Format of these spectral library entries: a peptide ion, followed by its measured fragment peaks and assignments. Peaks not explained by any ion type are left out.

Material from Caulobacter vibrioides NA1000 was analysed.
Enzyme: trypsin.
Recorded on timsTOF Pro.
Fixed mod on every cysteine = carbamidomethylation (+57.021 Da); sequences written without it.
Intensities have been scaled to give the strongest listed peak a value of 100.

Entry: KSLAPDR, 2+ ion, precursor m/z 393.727
<pre>
273.118 = 8 = y(2)-NH3+
329.216 = 4 = b(3)+
370.171 = 22 = y(3)-NH3+
387.199 = 22 = y(3)+
441.205 = 11 = y(4)-NH3+
458.236 = 36 = y(4)+
571.319 = 43 = y(5)+
640.337 = 5 = y(6)-H2O+
658.349 = 100 = y(6)+
</pre>
Match probability: 0.95

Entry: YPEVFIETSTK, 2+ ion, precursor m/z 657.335
<pre>
227.102 = 1 = int(PE)
390.168 = 3 = b(3)+
436.235 = 3 = y(4)+
473.238 = 2 = int(PEVF)
489.237 = 6 = b(4)+
565.284 = 8 = y(5)+
566.808 = 2 = y(10)-H2O++
636.301 = 2 = b(5)+
678.363 = 12 = y(6)+
825.434 = 19 = y(7)+
924.506 = 9 = y(8)+
1035.532 = 2 = y(9)-H2O+
1053.547 = 10 = y(9)+
1150.598 = 69 = y(10)+
1313.665 = 100 = precursor+
</pre>
Match probability: 0.99

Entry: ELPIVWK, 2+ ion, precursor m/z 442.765
<pre>
215.139 = 6 = a(2)+
310.212 = 10 = int(PIV)
316.161 = 3 = y(2)-NH3+
322.172 = 6 = b(3)-H2O+
333.189 = 70 = y(2)+
432.261 = 48 = y(3)+
435.262 = 3 = b(4)-H2O+
496.294 = 3 = int(PIVW)
545.337 = 26 = y(4)+
642.396 = 100 = y(5)+
</pre>
Match probability: 0.95

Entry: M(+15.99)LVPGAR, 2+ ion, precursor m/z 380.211
<pre>
197.128 = 2 = b(2)-CH4SO+
233.131 = 9 = a(2)+
246.153 = 1 = y(2)+
261.126 = 15 = b(2)+
286.151 = 3 = y(3)-NH3+
296.199 = 4 = b(3)-CH4SO+
303.178 = 5 = y(3)+
360.192 = 2 = b(3)+
383.205 = 36 = y(4)-NH3+
400.230 = 100 = y(4)+
482.271 = 8 = y(5)-NH3+
499.299 = 30 = y(5)+
585.313 = 1 = b(6)+
612.382 = 23 = y(6)+
</pre>
Match probability: 0.99